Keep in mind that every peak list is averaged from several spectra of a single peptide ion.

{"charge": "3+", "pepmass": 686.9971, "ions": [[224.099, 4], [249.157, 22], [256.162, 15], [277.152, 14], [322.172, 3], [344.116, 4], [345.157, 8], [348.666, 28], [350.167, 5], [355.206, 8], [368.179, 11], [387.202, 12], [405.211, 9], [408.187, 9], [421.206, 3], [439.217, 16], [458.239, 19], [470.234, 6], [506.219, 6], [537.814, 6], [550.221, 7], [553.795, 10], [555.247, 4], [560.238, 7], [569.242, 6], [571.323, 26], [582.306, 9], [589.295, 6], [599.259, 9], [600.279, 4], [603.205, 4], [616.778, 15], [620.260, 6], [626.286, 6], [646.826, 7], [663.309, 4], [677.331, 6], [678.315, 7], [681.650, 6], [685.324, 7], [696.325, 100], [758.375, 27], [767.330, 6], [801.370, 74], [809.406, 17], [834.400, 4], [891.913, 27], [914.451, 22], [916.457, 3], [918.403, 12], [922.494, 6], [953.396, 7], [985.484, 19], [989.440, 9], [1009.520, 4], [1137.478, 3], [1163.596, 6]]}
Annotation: a2 249.157 | b2 277.152 | internal DNN 344.116 | y6++ 348.666 | y3 355.206 | y7++ 405.211 | y4 470.234 | b4 506.219 | internal PEDHA 550.221 | y10++ 553.795 | y11++ 582.306 | b5 620.260 | y12++ 646.826 | y6-H2O 678.315 | y6 696.325 | b6 767.330 | y7 809.406 | y15++ 834.400 | y16++ 891.913 | y8 922.494 | b8 953.396 | y9 1009.520 | b10 1137.478 | y11 1163.596
Top candidate: YIDNNFEGPSLLPEDHAK (confident)
Mods: none; Calculated monoisotopic mass: 2057.9694 Da; Intensity explained: 45%; Cleavages seen: 13 of 17

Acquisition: Taxonomy: Zea mays. Fragmentation type: CID.